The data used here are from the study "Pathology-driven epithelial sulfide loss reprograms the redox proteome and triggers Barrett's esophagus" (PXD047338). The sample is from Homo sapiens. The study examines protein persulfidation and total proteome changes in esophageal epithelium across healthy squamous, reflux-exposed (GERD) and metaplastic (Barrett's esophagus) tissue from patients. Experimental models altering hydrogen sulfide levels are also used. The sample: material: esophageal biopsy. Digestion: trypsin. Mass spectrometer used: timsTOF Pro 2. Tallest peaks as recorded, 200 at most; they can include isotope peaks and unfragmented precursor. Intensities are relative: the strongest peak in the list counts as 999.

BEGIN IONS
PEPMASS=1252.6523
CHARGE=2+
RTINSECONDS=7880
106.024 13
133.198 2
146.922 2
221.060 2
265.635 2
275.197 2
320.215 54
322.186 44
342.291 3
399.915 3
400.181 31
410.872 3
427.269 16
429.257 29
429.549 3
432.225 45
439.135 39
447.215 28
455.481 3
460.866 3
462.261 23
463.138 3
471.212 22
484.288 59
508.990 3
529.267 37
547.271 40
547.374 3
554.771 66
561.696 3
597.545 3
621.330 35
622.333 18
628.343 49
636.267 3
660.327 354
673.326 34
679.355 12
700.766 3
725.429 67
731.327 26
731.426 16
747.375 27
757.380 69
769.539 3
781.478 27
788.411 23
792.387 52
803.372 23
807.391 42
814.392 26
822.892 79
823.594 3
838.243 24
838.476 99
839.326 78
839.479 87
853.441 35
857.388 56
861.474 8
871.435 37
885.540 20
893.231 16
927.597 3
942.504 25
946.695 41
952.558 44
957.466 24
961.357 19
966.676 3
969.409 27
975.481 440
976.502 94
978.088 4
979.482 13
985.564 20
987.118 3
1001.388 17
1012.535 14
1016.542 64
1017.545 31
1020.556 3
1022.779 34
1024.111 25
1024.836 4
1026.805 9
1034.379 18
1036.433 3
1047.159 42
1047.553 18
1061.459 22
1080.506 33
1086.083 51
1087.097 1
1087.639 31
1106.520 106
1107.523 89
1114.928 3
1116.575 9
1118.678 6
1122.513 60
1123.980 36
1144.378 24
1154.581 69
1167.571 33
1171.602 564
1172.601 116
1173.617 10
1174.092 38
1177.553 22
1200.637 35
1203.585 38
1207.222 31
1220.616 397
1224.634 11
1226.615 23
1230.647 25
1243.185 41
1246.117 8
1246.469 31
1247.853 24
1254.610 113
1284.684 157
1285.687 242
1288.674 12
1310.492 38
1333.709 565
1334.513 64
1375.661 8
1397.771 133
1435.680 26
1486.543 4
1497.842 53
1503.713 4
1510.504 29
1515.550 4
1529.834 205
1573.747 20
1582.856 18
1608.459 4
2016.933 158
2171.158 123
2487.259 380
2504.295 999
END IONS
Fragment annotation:
b3: 322.186
y5: 447.215
b6: 621.330
b6 M+1: 622.333
y7: 660.327
b8: 792.387
y8: 807.391
y10-H2O: 957.466
y10: 975.481
b20-H2O++: 1020.556
b21++: 1086.083
y12-NH3: 1154.581
y12: 1171.602
y12 M+1: 1172.601
b12-NH3: 1203.585
b12: 1220.616
y13: 1284.684
y13 M+1: 1285.687
b13: 1333.709
y14: 1397.771
b15: 1529.834
b21: 2171.158
prec: 2504.295
Candidate sequences:
* HIADLAGNSEVILPVPAFNVINGGS, probability 90%
Molecular formula: C112H178N30O35; Error: -6.8 ppm; Source protein: Alpha-enolase (ENO1, P06733); Organism: Homo sapiens; Peptide ends: one end was not made by the enzyme; Order not shown by the fragments: H1-A3, D4-A6, G7-N8, S9-V11, P14-V15, P16-A17, N19-V20, N22-S25